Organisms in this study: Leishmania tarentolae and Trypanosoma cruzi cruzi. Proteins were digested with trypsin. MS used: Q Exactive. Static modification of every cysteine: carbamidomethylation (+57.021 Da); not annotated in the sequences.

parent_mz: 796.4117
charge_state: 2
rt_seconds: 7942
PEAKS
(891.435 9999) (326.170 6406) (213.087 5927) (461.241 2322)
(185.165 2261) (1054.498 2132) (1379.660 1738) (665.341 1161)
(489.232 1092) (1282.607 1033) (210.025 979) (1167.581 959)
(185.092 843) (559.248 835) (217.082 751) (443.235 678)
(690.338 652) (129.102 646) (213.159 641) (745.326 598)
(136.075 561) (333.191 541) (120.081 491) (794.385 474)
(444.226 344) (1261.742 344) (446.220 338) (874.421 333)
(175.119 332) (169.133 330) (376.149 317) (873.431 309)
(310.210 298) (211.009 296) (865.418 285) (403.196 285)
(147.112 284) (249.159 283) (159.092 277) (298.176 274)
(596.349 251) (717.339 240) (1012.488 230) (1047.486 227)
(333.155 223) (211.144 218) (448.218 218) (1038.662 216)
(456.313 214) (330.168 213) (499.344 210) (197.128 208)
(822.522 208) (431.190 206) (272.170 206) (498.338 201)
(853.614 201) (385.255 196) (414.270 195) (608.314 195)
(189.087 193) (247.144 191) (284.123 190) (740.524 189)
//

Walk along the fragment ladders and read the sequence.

Precursor m/z = 796.4117, charge = 2+, neutral mass = 1590.809 Da.

The y ladder begins at 19.018 (water plus a proton) and is read from the C-terminus:
y1 147.112: +128.094 = K
y2 333.191: +186.079 = W
y4 608.314: +275.123 = tentatively F + Q, or K + M(+15.99), order unknown
y5 665.341: +57.027 = G
y6 794.385: +129.044 = E
y7 891.435: +97.050 = P
y8 1054.498: +163.063 = Y
y9 1167.581: +113.083 = L/I
y10 1282.607: +115.026 = D
y11 1379.660: +97.053 = P
The whole peptide (MH+) lies 212.16 above the last y ion, matching tentatively L/I + V, order unknown

Start at 1.007 (a proton) and follow the b series from the N-terminus:
b2 213.159: +212.152 = tentatively L/I + V, order unknown
b3 310.210: +97.051 = P

Result: {212.152}PDLYPEG{275.123}WK, incomplete where a mass is shown. L = Leu or Ile.

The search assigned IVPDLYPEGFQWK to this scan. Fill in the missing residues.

IV accounts for the 212.152 gap (calc. 212.152).
FQ accounts for the 275.123 gap (calc. 275.127).
Its calculated mass is 1590.808 Da, and the precursor gives 1590.809.

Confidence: very high, 99%
Annotated peaks: 147.11 = y1, 333.19 = y2, 608.31 = y4, 665.34 = y5, 794.39 = y6, 891.44 = y7, 446.22 = y7 2+, 1054.50 = y8, 1167.58 = y9, 1282.61 = y10, 1379.66 = y11, 690.34 = y11 2+, 213.16 = b2, 310.21 = b3, 129.10 = y1-H2O, 444.23 = y3-NH3, 873.43 = y7-H2O, 185.17 = a2, 169.13 = int(VP-CO), 185.09 = int(PD-CO), 197.13 = int(VP), 213.09 = int(PD), 284.12 = int(PEG), 326.17 = int(PDL), 333.16 = int(GFQ), 431.19 = int(PEGF), 489.23 = int(PDLY), 559.25 = int(PEGFQ), 745.33 = int(PEGFQW), 120.08 = immonium F, 136.08 = immonium Y, 159.09 = immonium W